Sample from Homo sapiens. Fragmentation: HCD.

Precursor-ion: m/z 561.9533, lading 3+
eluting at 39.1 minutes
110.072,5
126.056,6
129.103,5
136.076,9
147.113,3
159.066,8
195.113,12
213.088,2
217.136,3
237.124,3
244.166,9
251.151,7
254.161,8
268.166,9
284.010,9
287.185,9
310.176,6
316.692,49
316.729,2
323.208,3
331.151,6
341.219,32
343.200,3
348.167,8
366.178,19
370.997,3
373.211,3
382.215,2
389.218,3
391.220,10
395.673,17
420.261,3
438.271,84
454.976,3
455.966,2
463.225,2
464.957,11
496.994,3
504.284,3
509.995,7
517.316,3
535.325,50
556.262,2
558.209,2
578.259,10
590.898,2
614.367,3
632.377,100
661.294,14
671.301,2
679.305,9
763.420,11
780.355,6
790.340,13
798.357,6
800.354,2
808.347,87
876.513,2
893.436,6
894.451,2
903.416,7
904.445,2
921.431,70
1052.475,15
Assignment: HLDPDTELMPPPPPK
Confidence in the match: high
Chemical formula: C76H118N18O23S | Calculated mass: 1682.8338 Da | Intensity explained: 83% | Backbone bonds with an ion: 12 of 14 | From protein: mRNA-capping enzyme (RNGTT, O60942) | Taxon: Homo sapiens | Measured neutral mass: 1682.838 Da | Stretches of unproven order: H1-L2, P4-D5
Annotation: 147.113 is y1; 244.166 is y2; 341.219 is y3; 438.271 is y4; 535.325 is y5; 268.166 is y5(2+); 632.377 is y6; 316.692 is y6(2+); 763.420 is y7; 382.215 is y7(2+); 251.151 is b2; 366.178 is b3; 578.259 is b5; 679.305 is b6; 808.347 is b7; 921.431 is b8; 1052.475 is b9; 129.103 is y1-H2O; 323.208 is y3-H2O; 420.261 is y4-H2O; 348.167 is b3-H2O; 661.294 is b6-H2O; 331.151 is b6-H2O(2+); 790.340 is b7-H2O; 395.673 is b7-H2O(2+); 903.416 is b8-H2O; 780.355 is a7; 893.436 is a8; 195.113 is int(PP); 213.088 is int(DP); 389.218 is int(PPPP); 556.262 is int(PDTEL); 110.072 is Imm-H